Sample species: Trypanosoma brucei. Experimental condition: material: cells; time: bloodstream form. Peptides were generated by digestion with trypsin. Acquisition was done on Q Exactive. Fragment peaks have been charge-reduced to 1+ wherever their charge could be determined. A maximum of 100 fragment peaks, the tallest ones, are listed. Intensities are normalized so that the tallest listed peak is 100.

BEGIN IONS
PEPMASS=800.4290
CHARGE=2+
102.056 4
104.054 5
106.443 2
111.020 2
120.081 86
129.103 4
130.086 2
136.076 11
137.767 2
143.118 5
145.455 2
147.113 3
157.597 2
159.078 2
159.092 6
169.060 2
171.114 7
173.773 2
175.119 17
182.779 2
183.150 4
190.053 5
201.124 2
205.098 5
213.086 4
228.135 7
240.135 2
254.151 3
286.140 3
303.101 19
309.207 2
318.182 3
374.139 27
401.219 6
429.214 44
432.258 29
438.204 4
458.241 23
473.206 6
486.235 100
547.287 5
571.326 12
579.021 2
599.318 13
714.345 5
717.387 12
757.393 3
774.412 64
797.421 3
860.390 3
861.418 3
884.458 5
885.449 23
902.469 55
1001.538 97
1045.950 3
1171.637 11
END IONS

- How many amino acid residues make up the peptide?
  A total of 16 residues.

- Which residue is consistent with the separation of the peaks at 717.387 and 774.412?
  The spacing comes out at 57.025. That corresponds to glycine (G), residue mass 57.021.

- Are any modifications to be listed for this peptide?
  Yes - cyclisation to pyroglutamate on the N-terminus.

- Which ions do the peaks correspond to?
  175.119 [y_1 +R], 432.258 [y_4 +SGL], 547.287 [y_5 +D], 717.387 [y_7 +GL], 774.412 [y_8 +G], 902.469 [y_9 +Q], 1001.538 [y_10 +V], 1171.637 [y_12 +GI], 169.060 [b_2 +(pyro)-QG], 429.214 [b_4 +IF], 486.235 [b_5 +G], 599.318 [b_6 +I], 757.393 [y_8-NH3], 884.458 [y_9-H2O], 885.449 [y_9-NH3], 254.151 [a_3], 401.219 [a_4], 458.241 [a_5], 571.326 [a_6], 143.118 [int. GI-CO], 171.114 [int. GI], 205.098 [int. FG], 228.135 [int. VQ], 286.140 [int. GLD], 318.182 [int. GIF], 120.081 [Imm-F]

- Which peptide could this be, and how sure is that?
  (pyro)-QGIFGIVQGGLDSGLR (0.99)

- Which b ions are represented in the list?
  b2, b4, b5 and b6.

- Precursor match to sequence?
  Theoretical m/z = 800.4281, thus error = +1.1 ppm.

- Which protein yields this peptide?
  Queuine tRNA-ribosyltransferase, putative (Tb06.5F5.910, Q583M1), residues 199 to 214.